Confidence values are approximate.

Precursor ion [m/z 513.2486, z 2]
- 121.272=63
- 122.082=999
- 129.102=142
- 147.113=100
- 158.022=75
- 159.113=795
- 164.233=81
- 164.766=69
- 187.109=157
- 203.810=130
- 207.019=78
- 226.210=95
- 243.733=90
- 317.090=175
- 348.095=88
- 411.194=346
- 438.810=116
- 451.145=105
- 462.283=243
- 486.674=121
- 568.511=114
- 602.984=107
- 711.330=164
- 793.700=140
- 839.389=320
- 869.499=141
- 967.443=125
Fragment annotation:
147.113  y(1) +K
711.330  y(6)
839.389  y(7) +Q
187.109  b(2) +SV
129.102  y(1)-H2O
411.194  y(7)-H2O++
159.113  a(2)
Suggested sequence: SVQAENYSK
Conf.: fairly high
Modified residues: none
Monoisotopic mass: 1024.4825 Da
Backbone bonds with an ion: 3 of 8
Observed mass: 1024.483 Da
Residues the ladder does not order: S1-V2, A4-S8

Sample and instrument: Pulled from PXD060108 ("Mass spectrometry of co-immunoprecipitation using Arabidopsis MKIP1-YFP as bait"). The sample analysed here came from Arabidopsis thaliana. Sample details: strain: Col-0; extract: anti-YFP co-immunoprecipitate. Proteins were digested with trypsin. These spectra were measured on Q Exactive. Charge deconvolution was applied to those fragments whose charge was readable.